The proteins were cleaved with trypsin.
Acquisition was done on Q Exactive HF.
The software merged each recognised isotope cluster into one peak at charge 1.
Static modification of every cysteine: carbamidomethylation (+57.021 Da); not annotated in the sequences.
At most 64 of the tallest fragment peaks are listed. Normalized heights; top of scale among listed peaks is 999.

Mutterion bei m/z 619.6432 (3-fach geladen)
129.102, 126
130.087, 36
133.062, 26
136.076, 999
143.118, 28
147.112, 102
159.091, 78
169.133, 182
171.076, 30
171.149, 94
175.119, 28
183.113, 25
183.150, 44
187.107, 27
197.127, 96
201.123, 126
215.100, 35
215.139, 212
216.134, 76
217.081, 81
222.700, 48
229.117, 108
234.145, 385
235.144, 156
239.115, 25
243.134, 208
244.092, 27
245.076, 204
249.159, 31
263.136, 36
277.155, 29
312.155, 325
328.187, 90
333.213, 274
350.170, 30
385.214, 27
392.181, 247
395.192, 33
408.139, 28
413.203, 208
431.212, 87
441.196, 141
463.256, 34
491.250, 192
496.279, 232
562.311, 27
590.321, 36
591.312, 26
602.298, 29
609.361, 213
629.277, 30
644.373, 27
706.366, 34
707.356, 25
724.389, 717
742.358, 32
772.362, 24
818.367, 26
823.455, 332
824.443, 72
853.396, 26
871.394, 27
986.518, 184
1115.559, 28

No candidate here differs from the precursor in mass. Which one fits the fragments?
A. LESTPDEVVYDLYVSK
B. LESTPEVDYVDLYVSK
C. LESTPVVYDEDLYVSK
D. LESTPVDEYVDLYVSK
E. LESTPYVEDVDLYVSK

Final answer: D, LESTPVDEYVDLYVSK. Matched b and y ion counts: 10 for A, 11 for B, 8 for C, 13 for D and 9 for E.

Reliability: 0.99
Fragment annotation: y1 147.112 | y2 234.145 | y3 333.213 | y4 496.279 | y5 609.361 | y6 724.389 | y7 823.455 | y8 986.518 | y9 1115.559 | b2 243.134 | b4 431.212 | b7 742.358 | b8 871.394 | y1-H2O 129.102 | y1-NH3 130.087 | y2-H2O 216.134 | y6-NH3 707.356 | b3-H2O 312.155 | b4-H2O 413.203 | b8-H2O 853.396 | a2 215.139 | PV-CO internal 169.133 | VS internal 187.107 | PV internal 197.127 | DL-CO internal 201.123 | VD internal 215.100 | ES internal 217.081 | DL internal 229.117 | DE internal 245.076 | LY-CO internal 249.159 | LY internal 277.155 | VDL internal 328.187 | YVS internal 350.170 | EYV internal 392.181 | DEY internal 408.139 | PVDE internal 441.196 | LYVS internal 463.256 | YVDL internal 491.250 | Imm-Y 136.076